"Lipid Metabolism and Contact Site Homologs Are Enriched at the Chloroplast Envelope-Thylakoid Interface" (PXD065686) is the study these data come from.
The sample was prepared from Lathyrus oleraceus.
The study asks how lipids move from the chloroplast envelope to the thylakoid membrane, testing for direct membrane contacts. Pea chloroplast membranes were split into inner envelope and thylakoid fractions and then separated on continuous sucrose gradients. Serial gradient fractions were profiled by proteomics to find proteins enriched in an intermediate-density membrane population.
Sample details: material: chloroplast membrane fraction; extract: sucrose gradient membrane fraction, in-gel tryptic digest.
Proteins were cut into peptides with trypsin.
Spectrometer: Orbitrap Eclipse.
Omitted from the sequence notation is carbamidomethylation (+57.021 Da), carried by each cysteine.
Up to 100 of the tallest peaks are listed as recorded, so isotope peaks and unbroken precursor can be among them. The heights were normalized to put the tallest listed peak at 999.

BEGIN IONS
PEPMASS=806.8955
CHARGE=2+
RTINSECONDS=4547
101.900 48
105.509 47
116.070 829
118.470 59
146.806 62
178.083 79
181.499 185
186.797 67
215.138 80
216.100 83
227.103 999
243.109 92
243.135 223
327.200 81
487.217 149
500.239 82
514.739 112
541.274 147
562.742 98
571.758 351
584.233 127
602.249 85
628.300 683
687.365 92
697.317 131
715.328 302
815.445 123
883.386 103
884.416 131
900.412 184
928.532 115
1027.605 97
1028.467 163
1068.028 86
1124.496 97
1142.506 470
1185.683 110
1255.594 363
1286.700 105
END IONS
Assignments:
  116.070 y1
  487.217 b5
  602.249 b6
  715.328 b7
  900.412 b9
  1028.467 b10
  1142.506 b11
  1255.594 b12
  227.103 y2-H2O
  584.233 b6-H2O
  697.317 b7-H2O
  883.386 b9-NH3
  1124.496 b11-H2O
  215.138 int LE-CO
  216.100 int SQ
  243.109 int QN
  243.135 int LE
Candidates:
- VGSQDDLGQQNLLEP, secure, 99%
Formula: C67H109N19O27
Backbone bonds with an ion: 8 of 14
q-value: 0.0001
Protein match: K(+) efflux antiporter 3 (KIW84_072687, A0A9D4VLY1)
Species: Pisum sativum
Order taken from the database: V1-D5, G8-Q9, L13-E14